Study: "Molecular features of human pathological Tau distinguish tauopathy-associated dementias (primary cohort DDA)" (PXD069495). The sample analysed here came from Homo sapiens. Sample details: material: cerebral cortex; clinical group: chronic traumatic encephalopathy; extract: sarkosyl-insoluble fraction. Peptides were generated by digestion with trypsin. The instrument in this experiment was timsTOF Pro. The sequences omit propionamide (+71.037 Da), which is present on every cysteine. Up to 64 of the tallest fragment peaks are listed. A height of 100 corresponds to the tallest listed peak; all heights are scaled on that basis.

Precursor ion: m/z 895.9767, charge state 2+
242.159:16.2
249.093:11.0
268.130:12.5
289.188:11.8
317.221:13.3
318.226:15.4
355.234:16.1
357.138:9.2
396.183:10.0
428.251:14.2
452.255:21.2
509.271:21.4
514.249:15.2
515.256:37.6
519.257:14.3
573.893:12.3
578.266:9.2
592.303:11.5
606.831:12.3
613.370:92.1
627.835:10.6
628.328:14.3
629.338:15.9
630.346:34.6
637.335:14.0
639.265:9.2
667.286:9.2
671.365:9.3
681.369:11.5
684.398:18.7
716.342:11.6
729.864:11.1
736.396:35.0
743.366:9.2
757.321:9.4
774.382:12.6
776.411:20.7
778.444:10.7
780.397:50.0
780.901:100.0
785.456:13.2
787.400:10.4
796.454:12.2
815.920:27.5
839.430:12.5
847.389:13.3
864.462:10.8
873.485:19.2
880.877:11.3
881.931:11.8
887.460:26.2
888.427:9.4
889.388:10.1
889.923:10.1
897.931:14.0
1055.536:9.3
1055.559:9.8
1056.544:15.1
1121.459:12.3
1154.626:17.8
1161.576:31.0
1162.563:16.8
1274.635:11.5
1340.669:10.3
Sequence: LQIVTNRDDVQGYAAK, 0.99
Calculated monoisotopic mass: 1789.9323 Da; Mass error: +3.7 ppm; Share of listed intensity explained: 18%; From protein: AP-2 complex subunit alpha-1 (AP2A1, O95782); Taxon: Homo sapiens; Measured neutral mass: 1789.939 Da; Peptide ends: one end was not made by the enzyme; Stretches of unproven order: Q2-I3, V4-D9, A15-K16
Annotated peaks:
242.159:16.2 "none"
249.093:11.0 "none"
268.130:12.5 "none"
289.188:11.8 "y(3)"
317.221:13.3 "none"
318.226:15.4 "none"
355.234:16.1 "b(3)"
357.138:9.2 "none"
396.183:10.0 "none"
428.251:14.2 "none"
452.255:21.2 "y(4)"
509.271:21.4 "y(5)"
514.249:15.2 "none"
515.256:37.6 "none"
519.257:14.3 "none"
573.893:12.3 "none"
578.266:9.2 "none"
592.303:11.5 "none"
606.831:12.3 "none"
613.370:92.1 "none"
627.835:10.6 "none"
628.328:14.3 "none"
629.338:15.9 "none"
630.346:34.6 "none"
637.335:14.0 "y(6)"
639.265:9.2 "none"
667.286:9.2 "none"
671.365:9.3 "none"
681.369:11.5 "none"
684.398:18.7 "none"
716.342:11.6 "none"
729.864:11.1 "none"
736.396:35.0 "y(7)"
743.366:9.2 "b(13)-17(2+)"
757.321:9.4 "none"
774.382:12.6 "none"
776.411:20.7 "none"
778.444:10.7 "none"
780.397:50.0 "none"
780.901:100.0 "none"
785.456:13.2 "none"
787.400:10.4 "b(14)(2+)"
796.454:12.2 "none"
815.920:27.5 "none"
839.430:12.5 "y(15)(2+)"
847.389:13.3 "none"
864.462:10.8 "none"
873.485:19.2 "none"
880.877:11.3 "none"
881.931:11.8 "none"
887.460:26.2 "precursor-17(2+)"
888.427:9.4 "none"
889.388:10.1 "none"
889.923:10.1 "none"
897.931:14.0 "none"
1055.536:9.3 "none"
1055.559:9.8 "b(9)"
1056.544:15.1 "none"
1121.459:12.3 "none"
1154.626:17.8 "b(10)"
1161.576:31.0 "none"
1162.563:16.8 "none"
1274.635:11.5 "none"
1340.669:10.3 "none"